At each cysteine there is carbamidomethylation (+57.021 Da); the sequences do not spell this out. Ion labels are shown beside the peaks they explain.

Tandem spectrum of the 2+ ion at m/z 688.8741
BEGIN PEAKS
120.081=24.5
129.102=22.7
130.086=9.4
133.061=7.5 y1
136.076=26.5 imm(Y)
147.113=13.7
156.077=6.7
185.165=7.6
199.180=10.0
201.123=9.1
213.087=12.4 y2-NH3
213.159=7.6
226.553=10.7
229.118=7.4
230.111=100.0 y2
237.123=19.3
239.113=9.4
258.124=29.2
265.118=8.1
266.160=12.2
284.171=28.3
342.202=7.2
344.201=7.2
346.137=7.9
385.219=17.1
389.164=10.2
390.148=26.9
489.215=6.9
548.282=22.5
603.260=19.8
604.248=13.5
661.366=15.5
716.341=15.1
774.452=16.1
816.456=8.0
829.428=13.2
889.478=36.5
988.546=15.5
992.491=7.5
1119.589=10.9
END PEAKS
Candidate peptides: {"QLSQTILYSIPN": "30%"}

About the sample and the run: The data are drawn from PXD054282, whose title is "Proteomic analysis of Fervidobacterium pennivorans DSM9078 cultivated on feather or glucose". Taxonomy: Fervidobacterium pennivorans DSM 9078. Experimental condition: strain: DSM 9078; genome: CP003260. The protein sample was treated with trypsin for digestion. Run on Orbitrap Exploris 480.